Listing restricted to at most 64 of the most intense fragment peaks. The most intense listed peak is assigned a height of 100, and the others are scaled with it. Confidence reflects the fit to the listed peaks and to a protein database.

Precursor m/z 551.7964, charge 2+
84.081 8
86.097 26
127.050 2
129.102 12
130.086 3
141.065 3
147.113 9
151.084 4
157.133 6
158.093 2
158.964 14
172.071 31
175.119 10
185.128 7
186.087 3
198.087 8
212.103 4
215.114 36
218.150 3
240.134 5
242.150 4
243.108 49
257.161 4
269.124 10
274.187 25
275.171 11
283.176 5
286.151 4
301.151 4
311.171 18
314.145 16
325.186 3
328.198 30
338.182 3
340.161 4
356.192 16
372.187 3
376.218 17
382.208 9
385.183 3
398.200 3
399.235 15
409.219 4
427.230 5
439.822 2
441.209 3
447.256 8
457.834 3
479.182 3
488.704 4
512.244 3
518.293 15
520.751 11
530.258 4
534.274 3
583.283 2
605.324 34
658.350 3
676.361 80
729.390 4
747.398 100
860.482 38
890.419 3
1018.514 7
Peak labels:
84.081	imm. K-NH3
86.097	imm. L/I
129.102	y1-H2O
130.086	y1-NH3
147.113	y1
157.133	internal AL-CO
172.071	b3
185.128	internal AL
186.087	internal GGA
215.114	a4
218.150	y2
242.150	internal GAL
243.108	b4
257.161	y3-H2O
275.171	y3
301.151	internal AASA
328.198	a5
338.182	b5-H2O
356.192	b5
376.218	y4
399.235	a6
409.219	b6-H2O
427.230	b6
447.256	y5
518.293	y6
605.324	y7
658.350	y8-H2O
676.361	y8
729.390	y9-H2O
747.398	y9
860.482	y10
Candidate sequences:
1. GGGALAASAATGAK: 0.99
Mods: none
Chemical formula: C45H79N15O17
Theoretical neutral mass: 1101.5778 Da
Precursor error: +0.4 ppm
Explained intensity: 74%
Backbone bonds with an ion: 11 of 13
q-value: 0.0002
From protein: Signal recognition particle 54 kDa protein (srp54, A0A060HKW9)
Location: 271-284
Organism: Nitrososphaera viennensis
Observed mass: 1101.578 Da

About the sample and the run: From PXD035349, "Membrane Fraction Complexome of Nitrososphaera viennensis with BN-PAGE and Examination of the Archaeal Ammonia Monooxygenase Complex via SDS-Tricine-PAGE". Derived from Nitrososphaera viennensis EN76. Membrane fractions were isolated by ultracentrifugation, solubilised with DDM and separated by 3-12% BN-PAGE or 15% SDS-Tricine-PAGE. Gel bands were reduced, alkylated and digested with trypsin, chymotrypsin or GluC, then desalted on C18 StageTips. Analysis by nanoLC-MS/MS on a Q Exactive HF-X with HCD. Sample conditions: strain: EN76; material: membrane fraction; medium: freshwater medium with ammonium chloride and pyruvate; setting: continuous bioreactor culture; extract: n-dodecyl-beta-D-maltoside solubilised membrane proteins, gel bands. Protein cleavage by trypsin. Charge deconvolution was applied to those fragments whose charge was readable.